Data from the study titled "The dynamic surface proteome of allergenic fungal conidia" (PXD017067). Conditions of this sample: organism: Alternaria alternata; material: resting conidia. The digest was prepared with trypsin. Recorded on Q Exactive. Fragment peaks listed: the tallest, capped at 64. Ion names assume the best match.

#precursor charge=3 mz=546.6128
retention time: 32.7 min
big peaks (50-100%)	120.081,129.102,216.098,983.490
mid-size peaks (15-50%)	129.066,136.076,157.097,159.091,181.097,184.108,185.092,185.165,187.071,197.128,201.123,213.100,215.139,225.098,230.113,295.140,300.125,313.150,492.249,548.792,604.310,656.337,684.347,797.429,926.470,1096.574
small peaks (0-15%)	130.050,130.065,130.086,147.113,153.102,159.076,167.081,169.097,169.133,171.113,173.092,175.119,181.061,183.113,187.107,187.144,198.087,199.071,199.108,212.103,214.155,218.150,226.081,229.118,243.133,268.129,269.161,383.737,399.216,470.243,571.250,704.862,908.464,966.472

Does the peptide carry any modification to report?
No, none.

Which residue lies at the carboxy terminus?
That is glycine (G).

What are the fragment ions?
129.066 is b2, 212.103 is b3-H2O, 213.100 is y2, 230.113 is b3, 295.140 is int(PSQ-H2O), 313.150 is int(PSQ), 399.216 is y7(2+), 470.243 is y13(3+), 492.249 is y9(2+), 548.792 is y10(2+), 604.310 is y11-NH3(2+), 656.337 is y12(2+), 684.347 is y6, 704.862 is y13(2+), 797.429 is y7, 908.464 is y8-H2O, 926.470 is y8, 966.472 is y9-NH3, 983.490 is y9, 1096.574 is y10

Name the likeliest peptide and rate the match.
GATPSQIGEILRDSHG - 0.99